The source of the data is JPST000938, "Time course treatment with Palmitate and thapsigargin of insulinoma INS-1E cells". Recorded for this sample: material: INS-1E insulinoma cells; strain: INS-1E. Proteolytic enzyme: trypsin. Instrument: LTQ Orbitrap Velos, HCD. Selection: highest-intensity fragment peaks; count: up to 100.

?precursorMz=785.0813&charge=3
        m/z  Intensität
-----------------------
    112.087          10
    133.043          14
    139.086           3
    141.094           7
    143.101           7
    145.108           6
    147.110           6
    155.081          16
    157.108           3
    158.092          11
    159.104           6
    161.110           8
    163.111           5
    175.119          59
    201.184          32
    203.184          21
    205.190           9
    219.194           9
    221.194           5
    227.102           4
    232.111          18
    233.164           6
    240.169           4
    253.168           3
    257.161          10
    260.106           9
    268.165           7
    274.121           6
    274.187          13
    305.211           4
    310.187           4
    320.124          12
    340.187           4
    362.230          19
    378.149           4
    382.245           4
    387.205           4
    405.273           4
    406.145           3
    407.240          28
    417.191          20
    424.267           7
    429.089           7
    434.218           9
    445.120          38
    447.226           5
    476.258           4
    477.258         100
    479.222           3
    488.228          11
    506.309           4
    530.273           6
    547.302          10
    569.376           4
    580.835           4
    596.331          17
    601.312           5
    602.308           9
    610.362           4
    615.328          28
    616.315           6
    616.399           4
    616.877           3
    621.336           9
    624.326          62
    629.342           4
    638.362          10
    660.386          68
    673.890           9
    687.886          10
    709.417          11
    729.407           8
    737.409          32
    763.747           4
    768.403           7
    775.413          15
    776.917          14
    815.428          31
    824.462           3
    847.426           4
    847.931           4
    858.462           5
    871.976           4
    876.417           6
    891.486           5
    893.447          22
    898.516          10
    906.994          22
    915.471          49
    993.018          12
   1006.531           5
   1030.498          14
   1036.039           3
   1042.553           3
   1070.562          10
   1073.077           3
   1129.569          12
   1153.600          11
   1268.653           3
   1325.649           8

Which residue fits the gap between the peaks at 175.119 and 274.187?
The residue mass of valine (V) is 99.068, which matches the gap of 99.068.

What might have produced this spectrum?
(itraq8)-GDFIPGLRVDGM(ox)DILC(cam)VR
Posterior probability: 99%
Other possibilities: none found

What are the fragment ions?
175.119 y1; 274.187 y2; 434.218 y3; 547.302 y4; 660.386 y5; 775.413 y6; 362.230 b1; 477.258 b2; 624.326 b3; 737.409 b4; 891.486 b6; 580.835 b8++; 687.886 b10++; 847.426 b13++; 157.108 y1-H2O; 158.092 y1-NH3; 257.161 y2-NH3; 417.191 y3-NH3; 530.273 y4-NH3; 915.471 y8-CH4SO; 1030.498 y9-CH4SO; 1129.569 y10-CH4SO; 596.331 a3; 709.417 a4; 763.747 parent-CH4SO+++; 268.165 IPG internal; 387.205 ILC(cam) internal; 424.267 PGLR internal; 638.362 PGLRVD internal; 112.087 R-NH3 immonium; 133.043 C(cam) immonium; 305.211 whole tag; 847.931 b13++ iso1

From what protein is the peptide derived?
Pyruvate dehydrogenase E1 component subunit alpha, somatic form, mitochondrial (Pdha1, P26284, Rattus norvegicus), residues 246 to 263 (shared; other genes: 1).

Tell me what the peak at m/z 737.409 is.
The ion observed at m/z 737.409 is b4. It represents the first 4 residues (GDFI), charge 1+.

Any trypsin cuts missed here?
1 found, after R8.

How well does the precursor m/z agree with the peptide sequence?
Taking 785.0818 as the calculated m/z, the error equals -0.7 ppm.